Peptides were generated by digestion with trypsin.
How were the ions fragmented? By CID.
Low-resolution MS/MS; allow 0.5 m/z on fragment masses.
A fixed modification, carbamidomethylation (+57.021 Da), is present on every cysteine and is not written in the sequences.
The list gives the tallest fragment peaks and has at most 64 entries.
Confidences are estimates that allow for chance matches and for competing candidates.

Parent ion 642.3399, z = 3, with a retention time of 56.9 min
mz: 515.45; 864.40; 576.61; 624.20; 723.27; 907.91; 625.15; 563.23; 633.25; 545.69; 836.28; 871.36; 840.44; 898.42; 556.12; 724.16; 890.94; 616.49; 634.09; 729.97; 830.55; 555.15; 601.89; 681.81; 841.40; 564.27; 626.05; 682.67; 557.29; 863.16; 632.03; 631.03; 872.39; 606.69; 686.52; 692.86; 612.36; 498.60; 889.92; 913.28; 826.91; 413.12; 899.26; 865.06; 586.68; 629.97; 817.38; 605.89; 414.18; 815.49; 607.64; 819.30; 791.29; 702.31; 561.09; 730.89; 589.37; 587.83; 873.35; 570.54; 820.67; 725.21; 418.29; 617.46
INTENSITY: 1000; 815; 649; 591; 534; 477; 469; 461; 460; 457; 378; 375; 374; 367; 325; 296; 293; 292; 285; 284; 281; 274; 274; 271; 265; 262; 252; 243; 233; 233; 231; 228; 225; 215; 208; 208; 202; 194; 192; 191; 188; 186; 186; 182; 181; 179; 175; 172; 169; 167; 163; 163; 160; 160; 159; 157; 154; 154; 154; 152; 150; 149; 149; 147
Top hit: KYPSIIINCLCPGYVK (prob. 99%)
Chemical formula: C88H141N21O23S2 | Mass error: +1.5 ppm | Share of listed intensity explained: 26% | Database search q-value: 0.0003 | Observed mass: 1923.998 Da
Matched peaks:
723.27: y6+
563.23: y5+
545.69: b9++
836.28: y7+
840.44: b14++
556.12: y9++
724.16: y6+ M+1
601.89: b10++
681.81: b11++
612.36: y10++
498.60: y8++
889.92: b15++ or y15-H2O++
817.38: y14++
815.49: b7+
702.31: b6+
589.37: b5+